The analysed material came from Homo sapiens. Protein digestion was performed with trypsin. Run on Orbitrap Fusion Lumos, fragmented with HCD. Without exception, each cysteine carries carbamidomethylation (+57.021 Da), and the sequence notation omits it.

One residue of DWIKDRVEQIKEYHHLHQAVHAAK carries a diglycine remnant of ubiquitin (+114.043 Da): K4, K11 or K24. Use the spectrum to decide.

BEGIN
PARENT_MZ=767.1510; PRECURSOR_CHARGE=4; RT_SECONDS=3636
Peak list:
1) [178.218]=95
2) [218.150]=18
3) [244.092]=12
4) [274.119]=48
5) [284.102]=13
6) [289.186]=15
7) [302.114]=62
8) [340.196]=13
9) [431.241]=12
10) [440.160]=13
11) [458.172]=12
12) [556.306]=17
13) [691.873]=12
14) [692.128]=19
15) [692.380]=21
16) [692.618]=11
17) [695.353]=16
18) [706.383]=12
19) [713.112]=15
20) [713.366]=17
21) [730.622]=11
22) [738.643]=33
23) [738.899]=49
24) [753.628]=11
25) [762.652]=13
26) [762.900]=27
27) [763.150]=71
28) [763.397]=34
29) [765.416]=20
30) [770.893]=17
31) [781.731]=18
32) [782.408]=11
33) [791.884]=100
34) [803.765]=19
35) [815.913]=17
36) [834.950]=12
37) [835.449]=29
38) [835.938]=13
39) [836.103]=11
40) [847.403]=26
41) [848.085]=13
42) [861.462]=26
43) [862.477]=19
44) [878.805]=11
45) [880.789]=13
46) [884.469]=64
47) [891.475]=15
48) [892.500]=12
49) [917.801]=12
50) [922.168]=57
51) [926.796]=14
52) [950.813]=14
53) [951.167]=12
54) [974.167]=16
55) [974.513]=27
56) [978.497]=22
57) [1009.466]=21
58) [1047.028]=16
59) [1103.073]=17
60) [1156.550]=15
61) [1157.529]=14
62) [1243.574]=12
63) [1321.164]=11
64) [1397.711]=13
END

K4 carries the modification: DWIK[+114.0429]DRVEQIKEYHHLHQAVHAAK. K4, not K11, is consistent with y18+++ at 713.366, y19+++ at 765.416 and y20+++ at 803.765. When tested against y19+++ at 765.416, y20+++ at 803.765 and y8 at 861.462, the placement at K4 holds and the placement at K24 does not.

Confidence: fairly high
Also possible: DWIKDRVEQIK[+114.0429]EYHHLHQAVHAAK: very low
Identified fragments for the first candidate: 218.150 -> y2 | 289.186 -> y3 | 861.462 -> y8 | 431.241 -> y8++ | 556.306 -> y10++ | 706.383 -> y12++ | 770.893 -> y13++ | 834.950 -> y14++ | 891.475 -> y15++ | 713.366 -> y18+++ | 765.416 -> y19+++ | 803.765 -> y20+++ | 884.469 -> y21+++ | 922.168 -> y22+++ | 691.873 -> y22++++ | 302.114 -> b2 | 1397.711 -> b10 | 763.397 -> b11++ | 1103.073 -> b16++ | 880.789 -> b20+++ | 284.102 -> b2-H2O | 274.119 -> a2 | 762.652 -> prec-H2O++++ | 762.900 -> prec-NH3++++ | 692.128 -> y22++++ 13C | 692.380 -> y22++++ 13C2 | 763.150 -> prec-NH3++++ 13C